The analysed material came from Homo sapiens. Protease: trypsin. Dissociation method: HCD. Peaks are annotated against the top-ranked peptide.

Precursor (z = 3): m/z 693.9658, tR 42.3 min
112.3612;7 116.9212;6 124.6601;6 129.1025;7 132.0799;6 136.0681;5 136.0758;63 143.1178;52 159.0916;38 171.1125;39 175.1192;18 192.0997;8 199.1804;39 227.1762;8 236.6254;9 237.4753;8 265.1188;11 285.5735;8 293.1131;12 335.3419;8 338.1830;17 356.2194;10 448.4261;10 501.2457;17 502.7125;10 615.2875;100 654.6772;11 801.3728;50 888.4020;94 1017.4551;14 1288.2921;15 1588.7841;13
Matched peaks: [(175.12, "y1+"), (338.18, "y2+"), (501.25, "y3+"), (615.29, "y4+"), (801.37, "y5+"), (888.40, "y6+"), (1017.46, "y7+"), (171.11, "b2+"), (143.12, "a2+"), (265.12, "YE-CO internal"), (293.11, "YE internal"), (136.08, "imm(Y)"), (159.09, "imm(W)")]
Peptide call: GLEDNQGGQYESWNYYR at M+1 (90%)
Monoisotopic mass: 2077.8766 Da
Share of listed intensity explained: 73%
Backbone bonds with an ion: 8 of 16
Organism: Homo sapiens